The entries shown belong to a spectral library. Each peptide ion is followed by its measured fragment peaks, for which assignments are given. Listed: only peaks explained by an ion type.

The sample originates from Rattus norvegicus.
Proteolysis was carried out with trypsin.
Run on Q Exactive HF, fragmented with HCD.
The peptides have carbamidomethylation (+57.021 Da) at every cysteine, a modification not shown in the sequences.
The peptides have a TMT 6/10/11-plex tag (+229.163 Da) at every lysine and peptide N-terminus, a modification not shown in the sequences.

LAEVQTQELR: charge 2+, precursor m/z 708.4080
#1 230.170,100 "intact tag"
#2 175.119,85 "y1"
#3 288.202,60 "y2"
#4 343.254,44 "b1"
#5 1073.561,40 "y9"
#6 543.335,37 "b3"
#7 1128.616,36 "b8"
#8 770.466,32 "b5"
#9 873.483,24 "y7"
#10 158.092,20 "y1-NH3"
#11 414.291,19 "b2"
#12 315.260,18 "a1"
#13 1002.519,17 "y8"
#14 699.396,15 "precursor-H2O++"
#15 642.406,13 "b4"
#16 1241.691,11 "b9"
#17 774.409,11 "y6"
#18 271.177,10 "y2-NH3"
Confidence: confident, 99%

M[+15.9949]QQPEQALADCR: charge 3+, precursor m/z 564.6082
#1 335.150,100 "y2"
#2 633.324,99 "b3"
#3 230.171,57 "intact tag"
#4 705.335,44 "y6"
#5 521.213,40 "y4"
#6 833.394,39 "y7"
#7 175.119,39 "y1"
#8 505.264,33 "b2"
#9 569.326,32 "b3-CH4SO"
#10 101.072,30 "Imm-Q"
#11 355.162,29 "internal-QPE"
#12 377.204,22 "b1"
#13 1059.490,16 "y9"
#14 308.651,15 "y5-H2O++"
#15 859.421,15 "b5"
#16 450.177,14 "y3"
#17 605.325,13 "a3"
#18 441.267,9 "b2-CH4SO"
#19 337.149,8 "internal-QPE-H2O"
Confidence: confident, 99%

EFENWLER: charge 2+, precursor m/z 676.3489
#1 175.119,100 "y1"
#2 230.171,71 "intact tag"
#3 159.092,25 "Imm-W"
#4 749.369,23 "b4"
#5 359.212,19 "b1"
#6 935.458,18 "b5"
#7 120.080,14 "Imm-F"
#8 635.318,13 "b3"
#9 158.091,13 "y1-NH3"
#10 667.833,13 "precursor-NH3++"
#11 717.359,12 "y5"
#12 993.478,11 "y7"
#13 1048.515,9 "b6"
#14 331.217,9 "a1"
#15 287.133,8 "y2-NH3"
#16 112.087,8 "Imm-R-NH3"
Confidence: confident, 99%

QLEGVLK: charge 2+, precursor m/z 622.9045
#1 230.171,100 "intact tag"
#2 376.276,56 "y1"
#3 358.229,26 "b1"
#4 757.466,19 "y5-NH3"
#5 101.072,19 "Imm-Q"
#6 614.383,19 "precursor-NH3++"
#7 600.354,19 "b3"
#8 489.362,19 "y2"
#9 471.311,16 "b2"
#10 887.582,16 "y6"
#11 102.056,15 "Imm-E"
#12 443.319,14 "a2"
#13 756.449,14 "b5"
#14 774.498,11 "y5"
#15 645.459,10 "y4"
#16 728.457,9 "a5"
#17 330.233,9 "a1"
#18 869.537,8 "b6"
Confidence: probable, 95%

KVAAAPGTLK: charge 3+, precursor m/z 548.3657
#1 376.276,100 "y1"
#2 744.486,88 "y5"
#3 230.170,82 "intact tag"
#4 450.309,74 "b5++"
#5 414.790,58 "b4++"
#6 489.360,35 "y2"
#7 899.607,30 "b5"
#8 379.272,30 "b3++"
#9 647.432,26 "y4"
#10 828.569,18 "b4"
#11 372.745,18 "y5++"
#12 343.752,13 "b2++"
#13 815.519,13 "y6"
#14 957.587,11 "y8"
Confidence: confident, 99%